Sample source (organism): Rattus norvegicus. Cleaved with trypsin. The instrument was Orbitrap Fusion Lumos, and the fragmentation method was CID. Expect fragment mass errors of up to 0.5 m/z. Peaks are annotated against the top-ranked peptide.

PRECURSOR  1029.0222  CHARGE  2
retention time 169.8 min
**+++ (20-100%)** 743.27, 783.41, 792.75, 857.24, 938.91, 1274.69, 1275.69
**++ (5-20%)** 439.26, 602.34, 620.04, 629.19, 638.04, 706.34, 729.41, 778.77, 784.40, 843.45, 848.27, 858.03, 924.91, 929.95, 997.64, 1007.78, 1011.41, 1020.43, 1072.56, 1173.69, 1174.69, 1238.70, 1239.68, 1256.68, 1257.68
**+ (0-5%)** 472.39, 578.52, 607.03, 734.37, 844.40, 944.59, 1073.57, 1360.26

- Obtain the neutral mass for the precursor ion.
  From (m/z − 1.00728) × 2 we get 2056.030 Da.

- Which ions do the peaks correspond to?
  472.39 b2; 638.04 b9(2+); 706.34 b4; 743.27 b11(2+); 783.41 y6; 784.40 y6 isotope; 792.75 b12(2+); 843.45 b5; 844.40 b5 isotope; 857.24 b13(2+); 938.91 b14(2+); 944.59 b6; 1072.56 b7; 1173.69 b8; 1174.69 b8 isotope; 1256.68 b9-18; 1274.69 b9

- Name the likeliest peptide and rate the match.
  (+229.16)-LEAYHTQTTPLVEYY
Estimated confidence: almost certain, 99%

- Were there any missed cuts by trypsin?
  No, none.